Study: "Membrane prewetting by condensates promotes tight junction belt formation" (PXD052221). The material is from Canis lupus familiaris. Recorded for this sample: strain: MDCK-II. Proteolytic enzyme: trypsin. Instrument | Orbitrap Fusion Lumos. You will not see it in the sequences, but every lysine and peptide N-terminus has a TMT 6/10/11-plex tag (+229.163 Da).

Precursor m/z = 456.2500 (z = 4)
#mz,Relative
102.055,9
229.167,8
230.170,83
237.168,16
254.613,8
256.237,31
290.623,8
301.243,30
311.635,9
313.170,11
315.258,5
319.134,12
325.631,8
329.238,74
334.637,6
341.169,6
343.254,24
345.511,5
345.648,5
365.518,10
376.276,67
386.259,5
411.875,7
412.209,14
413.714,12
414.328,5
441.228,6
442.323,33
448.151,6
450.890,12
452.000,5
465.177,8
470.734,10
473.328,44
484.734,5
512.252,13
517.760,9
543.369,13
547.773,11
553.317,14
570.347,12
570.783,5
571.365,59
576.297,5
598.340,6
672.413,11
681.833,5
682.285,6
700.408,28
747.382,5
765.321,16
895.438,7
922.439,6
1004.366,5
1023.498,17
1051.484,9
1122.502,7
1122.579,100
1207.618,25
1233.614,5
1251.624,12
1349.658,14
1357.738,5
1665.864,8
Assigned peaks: no assignments
First choice: unidentified